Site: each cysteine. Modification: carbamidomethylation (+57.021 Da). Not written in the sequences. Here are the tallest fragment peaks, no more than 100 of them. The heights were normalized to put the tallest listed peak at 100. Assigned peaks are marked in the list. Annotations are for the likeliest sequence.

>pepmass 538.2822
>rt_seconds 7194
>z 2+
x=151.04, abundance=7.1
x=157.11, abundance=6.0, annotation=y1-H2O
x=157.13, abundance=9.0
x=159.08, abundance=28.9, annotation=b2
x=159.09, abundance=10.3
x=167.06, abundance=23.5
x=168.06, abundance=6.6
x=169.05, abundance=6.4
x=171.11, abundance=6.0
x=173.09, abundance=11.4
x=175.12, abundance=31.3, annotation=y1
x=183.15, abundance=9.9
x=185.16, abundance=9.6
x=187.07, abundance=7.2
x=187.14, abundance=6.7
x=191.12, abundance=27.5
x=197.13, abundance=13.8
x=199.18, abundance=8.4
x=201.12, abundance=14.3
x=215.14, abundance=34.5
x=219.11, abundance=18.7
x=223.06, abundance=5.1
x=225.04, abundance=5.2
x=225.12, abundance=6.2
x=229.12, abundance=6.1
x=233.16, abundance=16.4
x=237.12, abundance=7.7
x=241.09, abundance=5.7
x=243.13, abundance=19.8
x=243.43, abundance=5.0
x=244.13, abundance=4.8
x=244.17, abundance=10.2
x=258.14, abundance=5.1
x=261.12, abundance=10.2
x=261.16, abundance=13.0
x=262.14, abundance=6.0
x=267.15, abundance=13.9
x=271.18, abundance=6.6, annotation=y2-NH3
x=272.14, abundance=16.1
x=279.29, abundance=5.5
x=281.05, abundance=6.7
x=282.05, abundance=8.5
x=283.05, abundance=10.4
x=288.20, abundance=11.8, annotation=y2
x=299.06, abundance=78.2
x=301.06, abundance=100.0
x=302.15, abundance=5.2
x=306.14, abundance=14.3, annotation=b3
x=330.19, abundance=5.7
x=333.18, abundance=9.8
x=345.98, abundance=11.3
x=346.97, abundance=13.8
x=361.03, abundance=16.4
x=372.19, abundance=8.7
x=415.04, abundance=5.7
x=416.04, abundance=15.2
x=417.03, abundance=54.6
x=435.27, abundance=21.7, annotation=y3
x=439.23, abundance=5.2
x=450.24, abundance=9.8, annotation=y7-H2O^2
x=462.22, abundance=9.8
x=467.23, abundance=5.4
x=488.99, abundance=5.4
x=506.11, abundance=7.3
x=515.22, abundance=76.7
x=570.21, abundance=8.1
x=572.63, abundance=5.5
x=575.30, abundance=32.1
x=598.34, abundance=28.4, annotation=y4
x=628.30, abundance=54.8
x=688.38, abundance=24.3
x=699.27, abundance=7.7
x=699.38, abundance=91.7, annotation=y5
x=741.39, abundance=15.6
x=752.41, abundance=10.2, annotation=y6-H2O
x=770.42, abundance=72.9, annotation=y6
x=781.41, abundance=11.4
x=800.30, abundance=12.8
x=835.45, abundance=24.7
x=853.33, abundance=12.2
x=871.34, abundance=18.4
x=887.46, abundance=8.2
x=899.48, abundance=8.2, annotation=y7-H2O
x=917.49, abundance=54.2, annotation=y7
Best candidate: SAFATYFLR [secure, 99%]
Chemical formula: C52H74N12O13
Theoretical neutral mass: 1074.5498 Da
Share of listed intensity explained: 27%
Cleavages seen: 7 of 8
Protein: Rhodanese domain-containing protein (aq_477, O66774)
Location: 74-82
Species: Aquifex aeolicus
Order not shown by the fragments: S1-A2

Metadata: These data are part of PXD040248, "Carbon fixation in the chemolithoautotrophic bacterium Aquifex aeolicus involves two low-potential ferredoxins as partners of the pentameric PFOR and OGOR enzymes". Sample source (organism): Aquifex aeolicus. The sample: strain: VF5; material: cells; medium: SME mineral medium with thiosulfate under H2/CO2; time: late exponential phase; extract: total protein extract (5% SDS), S-Trap digestion. The proteins underwent trypsin digestion. The spectra come from Q Exactive, and fragmentation was by HCD.